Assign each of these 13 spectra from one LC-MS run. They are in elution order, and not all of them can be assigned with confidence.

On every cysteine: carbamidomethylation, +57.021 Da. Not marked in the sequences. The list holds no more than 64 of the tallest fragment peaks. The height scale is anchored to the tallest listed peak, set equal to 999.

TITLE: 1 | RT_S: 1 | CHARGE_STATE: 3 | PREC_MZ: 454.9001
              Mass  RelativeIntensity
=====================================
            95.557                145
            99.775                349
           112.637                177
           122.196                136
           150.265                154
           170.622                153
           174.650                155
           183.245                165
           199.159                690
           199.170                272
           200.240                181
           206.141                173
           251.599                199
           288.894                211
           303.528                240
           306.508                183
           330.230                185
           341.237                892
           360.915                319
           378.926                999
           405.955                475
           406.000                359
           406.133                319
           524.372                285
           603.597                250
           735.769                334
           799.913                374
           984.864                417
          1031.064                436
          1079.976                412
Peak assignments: no assignments
Candidate: no peptide assigned

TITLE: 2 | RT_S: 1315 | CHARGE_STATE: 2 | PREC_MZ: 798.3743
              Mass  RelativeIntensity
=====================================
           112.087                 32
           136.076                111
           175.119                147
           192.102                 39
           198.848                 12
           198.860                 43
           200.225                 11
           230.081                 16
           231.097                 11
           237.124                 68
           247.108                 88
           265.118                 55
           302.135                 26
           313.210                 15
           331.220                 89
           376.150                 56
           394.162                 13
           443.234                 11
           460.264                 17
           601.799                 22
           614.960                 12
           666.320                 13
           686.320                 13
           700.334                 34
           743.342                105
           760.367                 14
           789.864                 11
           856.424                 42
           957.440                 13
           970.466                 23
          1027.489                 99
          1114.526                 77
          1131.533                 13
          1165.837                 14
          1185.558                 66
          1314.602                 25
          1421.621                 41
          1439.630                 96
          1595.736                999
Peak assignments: no assignments
Candidate: none found

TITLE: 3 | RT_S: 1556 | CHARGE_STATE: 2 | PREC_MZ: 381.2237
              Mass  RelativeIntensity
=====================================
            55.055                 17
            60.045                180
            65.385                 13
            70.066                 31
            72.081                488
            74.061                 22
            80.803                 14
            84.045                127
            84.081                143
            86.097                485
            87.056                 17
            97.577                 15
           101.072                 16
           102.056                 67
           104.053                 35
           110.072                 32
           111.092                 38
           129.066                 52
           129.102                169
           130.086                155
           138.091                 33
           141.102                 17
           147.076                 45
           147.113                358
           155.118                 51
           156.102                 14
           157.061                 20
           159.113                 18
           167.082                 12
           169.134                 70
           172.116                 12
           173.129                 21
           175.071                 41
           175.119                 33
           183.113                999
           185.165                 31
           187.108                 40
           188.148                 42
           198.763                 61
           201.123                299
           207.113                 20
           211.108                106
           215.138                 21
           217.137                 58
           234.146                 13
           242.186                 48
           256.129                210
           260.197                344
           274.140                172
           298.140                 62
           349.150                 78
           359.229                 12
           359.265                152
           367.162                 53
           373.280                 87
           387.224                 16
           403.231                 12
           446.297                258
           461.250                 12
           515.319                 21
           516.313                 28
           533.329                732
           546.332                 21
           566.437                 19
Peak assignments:
- y(1) +K, 147.113
- y(2) +L, 260.197
- y(3) +V, 359.265
- y(4) +S, 446.297
- y(5) +S, 533.329
- y(1)-H2O, 129.102
- y(1)-NH3, 130.086
- y(2)-H2O, 242.186
- y(4)-NH3²⁺, 215.138
- y(5)-H2O, 515.319
- b(2)-H2O, 211.108
- b(3)-H2O, 298.140
- a(1), 102.056
- a(2), 201.123
- internal-SS-CO, 147.076
- internal-SS-H2O, 157.061
- internal-VS-CO, 159.113
- internal-SS, 175.071
- internal-VS, 187.108
- internal-VSS-H2O, 256.129
- internal-VSS, 274.140
- internal-SSVL, 387.224
- S immonium, 60.045
- V immonium, 72.081
- E-H2O immonium, 84.045
- K-NH3 immonium, 84.081
- L/I immonium, 86.097
Candidate: EVSSVLK
ID confidence: highly likely, 95%
Competing matches: none
Modified residues: none; Matched intensity: 69%; Bonds covered: 5 of 6; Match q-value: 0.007

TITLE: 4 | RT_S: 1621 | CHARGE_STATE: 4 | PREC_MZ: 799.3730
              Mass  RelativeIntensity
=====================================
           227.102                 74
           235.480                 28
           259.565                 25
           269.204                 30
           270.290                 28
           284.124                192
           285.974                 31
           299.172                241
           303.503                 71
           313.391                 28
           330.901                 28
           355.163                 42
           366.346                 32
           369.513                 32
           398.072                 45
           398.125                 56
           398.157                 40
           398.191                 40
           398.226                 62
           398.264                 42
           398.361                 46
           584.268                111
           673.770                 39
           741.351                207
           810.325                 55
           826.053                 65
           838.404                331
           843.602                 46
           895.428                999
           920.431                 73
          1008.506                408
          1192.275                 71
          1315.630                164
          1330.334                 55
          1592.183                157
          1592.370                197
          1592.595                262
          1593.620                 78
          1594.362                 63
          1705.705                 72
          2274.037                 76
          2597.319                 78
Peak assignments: no assignments
Candidate: unassigned

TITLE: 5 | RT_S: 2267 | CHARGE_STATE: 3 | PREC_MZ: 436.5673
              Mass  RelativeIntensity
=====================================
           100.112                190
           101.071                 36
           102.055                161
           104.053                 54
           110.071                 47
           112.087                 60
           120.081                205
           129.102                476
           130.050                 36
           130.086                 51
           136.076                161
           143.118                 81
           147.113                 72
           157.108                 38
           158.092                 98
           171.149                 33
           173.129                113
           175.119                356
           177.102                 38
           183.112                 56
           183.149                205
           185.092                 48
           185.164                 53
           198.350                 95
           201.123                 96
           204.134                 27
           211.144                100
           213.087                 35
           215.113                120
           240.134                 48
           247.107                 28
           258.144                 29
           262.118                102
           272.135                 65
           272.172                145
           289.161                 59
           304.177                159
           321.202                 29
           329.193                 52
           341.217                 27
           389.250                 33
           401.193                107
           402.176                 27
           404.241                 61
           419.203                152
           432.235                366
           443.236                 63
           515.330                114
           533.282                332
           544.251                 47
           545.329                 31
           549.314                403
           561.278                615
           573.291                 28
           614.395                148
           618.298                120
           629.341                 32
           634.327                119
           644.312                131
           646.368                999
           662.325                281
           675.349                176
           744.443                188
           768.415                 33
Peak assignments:
- y(1) +K, 147.113
- y(5), 549.314
- y(6) +P, 646.368
- b(2) +LS, 201.123
- b(3) +G, 258.144
- b(7), 662.325
- y(1)-H2O, 129.102
- y(1)-NH3, 130.086
- y(6)-NH3, 629.341
- b(2)-H2O, 183.112
- b(3)-H2O, 240.134
- b(7)-H2O, 644.312
- a(2), 173.129
- a(7), 634.327
- M immonium, 104.053
Candidate: LSGVSSMPTTSIK
ID confidence: more likely than not, 80%
Competing matches: anything else (less likely, 20%)

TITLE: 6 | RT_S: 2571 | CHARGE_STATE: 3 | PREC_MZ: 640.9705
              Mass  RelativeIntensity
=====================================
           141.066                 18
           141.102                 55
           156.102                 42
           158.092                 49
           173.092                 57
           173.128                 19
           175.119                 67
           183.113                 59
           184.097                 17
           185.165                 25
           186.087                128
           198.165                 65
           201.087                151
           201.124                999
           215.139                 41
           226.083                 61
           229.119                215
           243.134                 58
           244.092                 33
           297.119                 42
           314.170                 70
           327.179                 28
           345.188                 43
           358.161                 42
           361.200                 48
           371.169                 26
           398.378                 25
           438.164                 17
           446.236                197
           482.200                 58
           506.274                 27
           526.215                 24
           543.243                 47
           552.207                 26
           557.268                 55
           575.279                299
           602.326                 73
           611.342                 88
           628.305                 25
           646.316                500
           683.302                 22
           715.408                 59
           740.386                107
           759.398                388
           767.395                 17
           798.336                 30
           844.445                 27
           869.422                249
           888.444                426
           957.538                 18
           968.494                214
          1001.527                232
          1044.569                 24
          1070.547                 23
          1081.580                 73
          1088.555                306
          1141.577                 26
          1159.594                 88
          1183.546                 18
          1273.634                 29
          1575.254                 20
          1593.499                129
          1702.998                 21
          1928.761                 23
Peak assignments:
- y(1) +R, 175.119
- b(2) +QG, 186.087
- b(4) +AN, 371.169
- a(2), 158.092
Candidate: QGANSSPRSPTM[+15.9949]TGPNFR
ID confidence: less likely, 25%
Competing matches: TVSGNSSCSSQNRRSHR at M+1 (less likely, 10%); anything else (more likely than not, 65%)
Probable co-eluting peptide: AEIVEEHLWR [z=2] - b(2) 201.087, b(3) 314.170, y(2) 361.200, y(4) 611.342, y(5) 740.386, y(6) 869.422, y(7) 968.494, y(8) 1081.580

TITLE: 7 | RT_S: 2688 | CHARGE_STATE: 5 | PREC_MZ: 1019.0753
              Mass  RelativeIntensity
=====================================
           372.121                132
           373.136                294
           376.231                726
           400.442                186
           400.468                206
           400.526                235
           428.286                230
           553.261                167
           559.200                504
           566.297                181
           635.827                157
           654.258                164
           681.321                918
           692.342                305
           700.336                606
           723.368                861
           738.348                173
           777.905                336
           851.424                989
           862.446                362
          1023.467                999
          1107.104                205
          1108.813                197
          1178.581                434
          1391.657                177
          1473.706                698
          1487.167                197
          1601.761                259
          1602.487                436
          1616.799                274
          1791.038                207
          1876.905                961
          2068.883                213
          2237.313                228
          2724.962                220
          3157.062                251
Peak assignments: no assignments
Candidate: unidentified

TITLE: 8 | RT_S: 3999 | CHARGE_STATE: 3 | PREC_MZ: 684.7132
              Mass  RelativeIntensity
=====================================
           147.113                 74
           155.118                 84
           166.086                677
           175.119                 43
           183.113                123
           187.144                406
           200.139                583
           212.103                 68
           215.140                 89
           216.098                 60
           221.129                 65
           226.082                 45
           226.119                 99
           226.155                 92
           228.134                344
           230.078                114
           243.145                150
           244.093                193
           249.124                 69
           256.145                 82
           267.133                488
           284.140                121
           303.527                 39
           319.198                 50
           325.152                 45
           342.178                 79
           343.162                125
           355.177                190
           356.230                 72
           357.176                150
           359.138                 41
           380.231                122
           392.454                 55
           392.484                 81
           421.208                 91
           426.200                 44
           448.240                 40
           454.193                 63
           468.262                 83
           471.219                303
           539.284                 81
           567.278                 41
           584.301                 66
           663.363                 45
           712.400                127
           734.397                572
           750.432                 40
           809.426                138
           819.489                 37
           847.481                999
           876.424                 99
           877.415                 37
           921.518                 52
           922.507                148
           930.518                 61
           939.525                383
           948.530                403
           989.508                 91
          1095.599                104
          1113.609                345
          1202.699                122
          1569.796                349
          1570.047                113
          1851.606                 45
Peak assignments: no assignments
Candidate: unassigned

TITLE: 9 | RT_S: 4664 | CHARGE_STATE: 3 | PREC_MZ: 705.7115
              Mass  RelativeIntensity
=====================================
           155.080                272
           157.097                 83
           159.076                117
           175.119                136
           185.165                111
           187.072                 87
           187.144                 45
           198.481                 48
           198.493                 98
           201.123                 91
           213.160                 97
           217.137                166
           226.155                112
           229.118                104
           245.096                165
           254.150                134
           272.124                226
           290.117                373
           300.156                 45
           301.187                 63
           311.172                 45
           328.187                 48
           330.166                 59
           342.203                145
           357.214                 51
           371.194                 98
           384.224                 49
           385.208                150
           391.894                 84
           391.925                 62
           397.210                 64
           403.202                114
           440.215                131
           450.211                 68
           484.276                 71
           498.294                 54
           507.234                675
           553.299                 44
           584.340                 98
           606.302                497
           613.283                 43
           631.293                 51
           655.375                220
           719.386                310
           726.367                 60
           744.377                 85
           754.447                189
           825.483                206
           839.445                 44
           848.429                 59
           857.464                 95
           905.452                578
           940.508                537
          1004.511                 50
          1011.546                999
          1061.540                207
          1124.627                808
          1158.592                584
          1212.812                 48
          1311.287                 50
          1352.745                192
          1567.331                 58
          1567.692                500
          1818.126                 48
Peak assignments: no assignments
Candidate: not identified

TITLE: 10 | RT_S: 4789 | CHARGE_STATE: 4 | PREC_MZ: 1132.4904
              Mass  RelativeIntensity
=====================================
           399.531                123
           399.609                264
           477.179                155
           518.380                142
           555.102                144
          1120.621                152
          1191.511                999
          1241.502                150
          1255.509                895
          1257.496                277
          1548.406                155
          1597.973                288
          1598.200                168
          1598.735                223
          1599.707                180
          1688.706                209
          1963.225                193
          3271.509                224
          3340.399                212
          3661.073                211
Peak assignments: no assignments
Candidate: unidentified

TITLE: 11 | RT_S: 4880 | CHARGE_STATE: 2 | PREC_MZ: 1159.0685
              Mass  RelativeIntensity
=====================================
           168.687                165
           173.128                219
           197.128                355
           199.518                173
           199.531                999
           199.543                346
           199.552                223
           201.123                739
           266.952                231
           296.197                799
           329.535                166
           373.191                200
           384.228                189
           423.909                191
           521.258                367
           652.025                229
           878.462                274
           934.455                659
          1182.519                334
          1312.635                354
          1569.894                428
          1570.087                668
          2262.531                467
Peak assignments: no assignments
Candidate: no peptide assigned

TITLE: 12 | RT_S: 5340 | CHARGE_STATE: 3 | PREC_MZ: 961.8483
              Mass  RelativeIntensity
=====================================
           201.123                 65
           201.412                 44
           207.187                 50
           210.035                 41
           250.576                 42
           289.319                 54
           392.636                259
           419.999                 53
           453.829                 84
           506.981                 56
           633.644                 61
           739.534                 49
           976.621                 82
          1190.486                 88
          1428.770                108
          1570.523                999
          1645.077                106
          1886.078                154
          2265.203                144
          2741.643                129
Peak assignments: no assignments
Candidate: unidentified

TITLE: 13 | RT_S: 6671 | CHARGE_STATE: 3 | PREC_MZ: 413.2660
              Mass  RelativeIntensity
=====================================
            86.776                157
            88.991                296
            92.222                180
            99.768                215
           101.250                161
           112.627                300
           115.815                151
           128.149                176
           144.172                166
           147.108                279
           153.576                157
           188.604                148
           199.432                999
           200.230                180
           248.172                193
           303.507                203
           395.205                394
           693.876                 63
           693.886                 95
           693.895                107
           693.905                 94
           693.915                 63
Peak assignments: no assignments
Candidate: unidentified

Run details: The material is from Schistosoma mansoni. The study maps the proteins of the esophagus and gut of adult Schistosoma mansoni to find vaccine candidates targeted by protective immunity. Dissected esophageal fragments and male heads were compared by shotgun proteomics with the posterior third of the male body, used as a reference proteome for relative quantification. The digestion used trypsin.